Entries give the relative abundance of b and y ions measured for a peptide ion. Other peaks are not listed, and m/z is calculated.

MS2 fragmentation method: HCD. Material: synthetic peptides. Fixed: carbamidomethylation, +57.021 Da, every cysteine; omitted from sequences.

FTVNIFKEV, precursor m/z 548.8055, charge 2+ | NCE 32
118.086 26 y1
247.129 7 y2
249.123 100 b2
348.192 3 b3
375.224 82 y3
424.747 3 y7^2
462.235 21 b4
475.271 4 y8^2
490.266 2 b8^2
522.292 89 y4
575.319 18 b5
635.376 27 y5
722.387 4 b6
749.419 87 y6
848.488 65 y7
850.482 2 b7
949.535 25 y8
979.525 13 b8

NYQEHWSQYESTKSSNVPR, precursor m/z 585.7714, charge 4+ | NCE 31
175.119 11 y1
186.124 2 y3^2
272.172 30 y2
278.114 17 b2
371.240 5 y3
394.225 19 y7^2
406.172 8 b3
423.214 2 y11^3
444.749 11 y8^2
485.283 12 y4
488.265 66 y9^2
552.786 43 y10^2
572.315 24 y5
602.624 23 y15^3
634.318 78 y11^2
645.638 13 y16^3
659.347 100 y6
672.274 4 b5
688.324 18 y17^3
698.347 19 y12^2
741.863 35 y13^2
742.679 25 y18^3
787.442 20 y7
834.902 34 y14^2
888.490 12 y8
903.432 15 y15^2
975.522 14 y9
1073.443 3 b8
1104.564 5 y10

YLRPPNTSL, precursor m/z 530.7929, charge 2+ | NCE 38
132.102 58 y1
219.134 59 y2
265.658 9 b4^2
277.155 18 b2
314.184 4 b5^2
320.182 4 y3
371.206 8 b6^2
421.730 10 b7^2
433.256 99 b3
530.309 16 b4
531.277 7 y5
628.330 36 y6
741.404 100 b6
784.431 56 y7
842.452 26 b7
897.515 18 y8
929.484 15 b8

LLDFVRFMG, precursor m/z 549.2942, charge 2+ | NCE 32
207.080 1 y2
227.175 13 b2
342.202 7 b3
372.724 1 b6^2
510.249 8 y4
609.318 13 y5
744.440 4 b6
756.386 31 y6
871.413 100 y7
891.509 4 b7
984.497 24 y8

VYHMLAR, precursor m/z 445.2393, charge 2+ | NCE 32
175.119 19 y1
246.156 5 y2
263.139 2 b2
314.173 100 y5^2
359.240 26 y3
395.705 18 y6^2
400.198 13 b3
490.281 83 y4
627.340 59 y5
790.403 12 y6

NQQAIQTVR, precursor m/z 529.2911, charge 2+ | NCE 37
175.119 36 y1
243.109 47 b2
274.187 12 y2
308.692 2 y5^2
371.167 17 b3
375.235 33 y3
442.204 7 b4
503.294 69 y4
616.378 64 y5
687.415 100 y6
815.473 88 y7